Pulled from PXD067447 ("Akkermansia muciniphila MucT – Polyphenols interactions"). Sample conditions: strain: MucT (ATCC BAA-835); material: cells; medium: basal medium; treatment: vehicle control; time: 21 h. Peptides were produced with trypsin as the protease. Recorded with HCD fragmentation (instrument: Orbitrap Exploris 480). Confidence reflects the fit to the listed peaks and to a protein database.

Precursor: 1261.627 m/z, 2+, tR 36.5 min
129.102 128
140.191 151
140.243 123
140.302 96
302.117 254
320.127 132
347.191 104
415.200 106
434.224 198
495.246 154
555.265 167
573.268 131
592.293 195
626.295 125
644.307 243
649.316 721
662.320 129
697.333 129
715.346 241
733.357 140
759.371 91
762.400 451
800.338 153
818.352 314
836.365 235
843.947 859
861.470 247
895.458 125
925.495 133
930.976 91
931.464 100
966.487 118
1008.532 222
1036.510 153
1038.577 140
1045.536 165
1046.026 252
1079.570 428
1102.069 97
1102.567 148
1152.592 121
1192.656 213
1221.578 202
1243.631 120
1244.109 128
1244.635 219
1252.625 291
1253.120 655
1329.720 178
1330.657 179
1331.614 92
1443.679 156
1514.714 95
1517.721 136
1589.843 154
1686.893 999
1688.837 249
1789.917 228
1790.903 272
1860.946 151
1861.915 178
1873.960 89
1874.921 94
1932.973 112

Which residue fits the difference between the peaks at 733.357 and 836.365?
Delta = 103.008; match: cysteine (C) (residue mass 103.009).

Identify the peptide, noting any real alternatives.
{"MSTLGTAACPPYHIAFVIGGTSAEK": "99%"}

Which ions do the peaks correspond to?
129.102: y1-H2O+ | 302.117: b3-H2O+ | 320.127: b3+ | 347.191: y3+ | 415.200: b4-H2O+ | 434.224: y4+ | 573.268: b6-H2O+ | 592.293: y6+ | 644.307: b7-H2O+ | 649.316: y7+ | 662.320: b7+ | 715.346: b8-H2O+ | 733.357: b8+ | 762.400: y8+ | 818.352: b9-H2O+ | 836.365: b9+ | 843.947: y16++ | 861.470: y9+ | 895.458: y17++ | 930.976: y18++ | 966.487: y19++ | 1008.532: y10+ | 1036.510: y21-H2O++ | 1045.536: y21++ | 1079.570: y11+ | 1102.069: y22++ | 1102.567: y22++ 13C | 1152.592: y23++ | 1192.656: y12+ | 1252.625: p-H2O++ | 1253.120: p-NH3++ | 1329.720: y13+ | 1443.679: b14+ | 1514.714: b15+ | 1589.843: y15+ | 1686.893: y16+ | 1789.917: y17+ | 1860.946: y18+ | 1873.960: b18+

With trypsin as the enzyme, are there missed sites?
Missed sites: 0.

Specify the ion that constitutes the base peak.
m/z 1686.893, ion y16+, the last 16 residues (PPYHIAFVIGGTSAEK), charge 1+.

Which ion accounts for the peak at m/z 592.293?
Ion y6+ is the peak at m/z 592.293: the last 6 residues (GTSAEK), charge 1+.